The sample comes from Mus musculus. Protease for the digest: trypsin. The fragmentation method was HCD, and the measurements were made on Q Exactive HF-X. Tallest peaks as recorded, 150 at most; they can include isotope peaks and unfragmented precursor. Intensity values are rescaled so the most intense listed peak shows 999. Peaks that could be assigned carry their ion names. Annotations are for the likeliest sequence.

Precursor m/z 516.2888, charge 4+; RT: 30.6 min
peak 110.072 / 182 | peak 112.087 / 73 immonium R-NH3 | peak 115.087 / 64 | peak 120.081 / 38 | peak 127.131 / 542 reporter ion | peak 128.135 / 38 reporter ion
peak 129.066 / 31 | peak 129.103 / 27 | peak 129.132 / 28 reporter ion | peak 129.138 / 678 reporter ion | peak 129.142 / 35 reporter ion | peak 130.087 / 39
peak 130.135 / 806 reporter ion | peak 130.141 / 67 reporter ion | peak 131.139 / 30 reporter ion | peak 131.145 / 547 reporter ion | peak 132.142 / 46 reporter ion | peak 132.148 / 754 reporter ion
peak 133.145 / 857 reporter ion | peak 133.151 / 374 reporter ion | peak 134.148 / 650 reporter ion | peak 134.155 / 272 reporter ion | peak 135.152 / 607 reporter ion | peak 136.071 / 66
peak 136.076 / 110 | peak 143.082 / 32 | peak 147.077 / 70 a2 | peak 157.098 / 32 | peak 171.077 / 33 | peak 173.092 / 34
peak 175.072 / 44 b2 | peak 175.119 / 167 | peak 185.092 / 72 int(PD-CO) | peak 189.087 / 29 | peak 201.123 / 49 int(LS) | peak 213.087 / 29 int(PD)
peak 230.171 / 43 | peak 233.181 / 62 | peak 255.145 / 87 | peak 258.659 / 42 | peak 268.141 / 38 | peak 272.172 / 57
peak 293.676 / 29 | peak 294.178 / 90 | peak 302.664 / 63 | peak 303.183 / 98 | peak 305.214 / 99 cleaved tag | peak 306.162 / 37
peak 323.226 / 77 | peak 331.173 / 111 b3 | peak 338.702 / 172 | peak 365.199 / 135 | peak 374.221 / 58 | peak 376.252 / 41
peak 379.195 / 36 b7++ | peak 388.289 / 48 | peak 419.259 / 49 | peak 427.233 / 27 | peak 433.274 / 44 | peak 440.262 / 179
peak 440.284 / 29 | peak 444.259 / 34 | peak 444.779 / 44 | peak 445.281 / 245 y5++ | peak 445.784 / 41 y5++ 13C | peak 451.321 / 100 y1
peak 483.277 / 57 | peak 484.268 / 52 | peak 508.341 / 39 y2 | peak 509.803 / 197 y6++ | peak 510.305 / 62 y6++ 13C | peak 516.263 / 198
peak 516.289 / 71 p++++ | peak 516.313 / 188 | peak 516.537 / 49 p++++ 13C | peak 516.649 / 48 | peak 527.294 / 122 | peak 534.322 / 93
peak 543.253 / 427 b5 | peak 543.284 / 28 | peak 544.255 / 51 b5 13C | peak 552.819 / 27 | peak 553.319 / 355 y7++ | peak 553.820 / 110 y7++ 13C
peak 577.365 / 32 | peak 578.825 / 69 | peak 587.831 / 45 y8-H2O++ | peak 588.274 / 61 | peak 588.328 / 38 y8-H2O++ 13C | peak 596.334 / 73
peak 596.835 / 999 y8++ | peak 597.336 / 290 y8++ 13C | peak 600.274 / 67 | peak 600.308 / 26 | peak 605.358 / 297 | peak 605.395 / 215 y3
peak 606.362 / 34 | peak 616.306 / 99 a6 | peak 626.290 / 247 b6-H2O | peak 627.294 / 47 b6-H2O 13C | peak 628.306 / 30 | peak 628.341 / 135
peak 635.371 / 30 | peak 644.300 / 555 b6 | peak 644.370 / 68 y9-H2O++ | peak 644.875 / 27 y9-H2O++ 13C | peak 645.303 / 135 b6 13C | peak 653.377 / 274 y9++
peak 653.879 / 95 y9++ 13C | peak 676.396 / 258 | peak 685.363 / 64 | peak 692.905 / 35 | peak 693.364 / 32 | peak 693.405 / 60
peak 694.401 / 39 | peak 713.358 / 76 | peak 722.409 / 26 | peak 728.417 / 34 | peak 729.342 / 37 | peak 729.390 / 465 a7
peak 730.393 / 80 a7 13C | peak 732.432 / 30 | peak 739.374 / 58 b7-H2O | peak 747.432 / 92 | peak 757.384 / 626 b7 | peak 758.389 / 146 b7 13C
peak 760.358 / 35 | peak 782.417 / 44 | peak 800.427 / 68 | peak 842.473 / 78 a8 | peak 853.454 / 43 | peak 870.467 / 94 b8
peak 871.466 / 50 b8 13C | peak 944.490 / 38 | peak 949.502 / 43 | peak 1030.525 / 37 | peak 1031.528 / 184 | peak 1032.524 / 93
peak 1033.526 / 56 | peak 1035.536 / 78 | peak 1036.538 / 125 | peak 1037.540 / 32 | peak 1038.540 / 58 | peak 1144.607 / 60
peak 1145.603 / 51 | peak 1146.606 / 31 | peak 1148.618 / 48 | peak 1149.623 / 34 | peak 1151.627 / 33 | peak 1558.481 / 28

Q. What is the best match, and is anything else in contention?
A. SSRPDTLLSSEQRPGK(+304.21) [high]